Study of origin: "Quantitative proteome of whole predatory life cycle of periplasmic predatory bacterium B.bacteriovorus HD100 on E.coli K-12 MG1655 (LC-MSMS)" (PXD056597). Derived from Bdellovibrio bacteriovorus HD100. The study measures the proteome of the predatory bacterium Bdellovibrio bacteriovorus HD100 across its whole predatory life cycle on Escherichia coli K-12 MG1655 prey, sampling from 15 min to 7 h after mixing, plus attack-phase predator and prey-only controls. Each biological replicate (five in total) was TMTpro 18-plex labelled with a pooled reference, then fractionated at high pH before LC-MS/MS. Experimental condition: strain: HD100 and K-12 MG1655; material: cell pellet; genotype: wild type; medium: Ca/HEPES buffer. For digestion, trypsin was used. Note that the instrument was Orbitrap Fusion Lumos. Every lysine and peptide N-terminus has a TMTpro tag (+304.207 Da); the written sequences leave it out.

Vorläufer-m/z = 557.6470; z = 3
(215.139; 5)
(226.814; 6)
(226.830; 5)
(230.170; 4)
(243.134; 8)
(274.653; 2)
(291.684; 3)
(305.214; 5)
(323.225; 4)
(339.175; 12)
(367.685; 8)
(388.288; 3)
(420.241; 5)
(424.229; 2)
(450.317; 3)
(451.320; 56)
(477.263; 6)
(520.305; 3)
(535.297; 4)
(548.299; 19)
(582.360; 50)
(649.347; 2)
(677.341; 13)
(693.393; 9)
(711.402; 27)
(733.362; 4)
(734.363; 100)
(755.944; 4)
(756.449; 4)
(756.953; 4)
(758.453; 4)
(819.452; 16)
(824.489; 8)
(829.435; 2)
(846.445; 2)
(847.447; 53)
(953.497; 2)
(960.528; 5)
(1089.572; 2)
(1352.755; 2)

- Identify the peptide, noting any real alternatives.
  DGAEGLLEMK
Confidence: 0.99

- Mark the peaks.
  451.32 y1
582.36 y2
291.68 y2^2
711.40 y3
824.49 y4
420.24 b1
477.26 b2
548.30 b3
677.34 b4
734.36 b5
847.45 b6
960.53 b7
1089.57 b8
693.39 y3-18
829.44 b6-18
520.31 a3
649.35 a4
819.45 a6
215.14 internal LE-28
243.13 internal LE
305.21 intact tag

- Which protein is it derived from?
  Protein-glutamate methylesterase/protein-glutamine glutaminase (cheB, P62635), residues 293 to 302.

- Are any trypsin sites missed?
  No site was missed.

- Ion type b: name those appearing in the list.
  b1, b2, b3, b4, b5, b6, b7 and b8.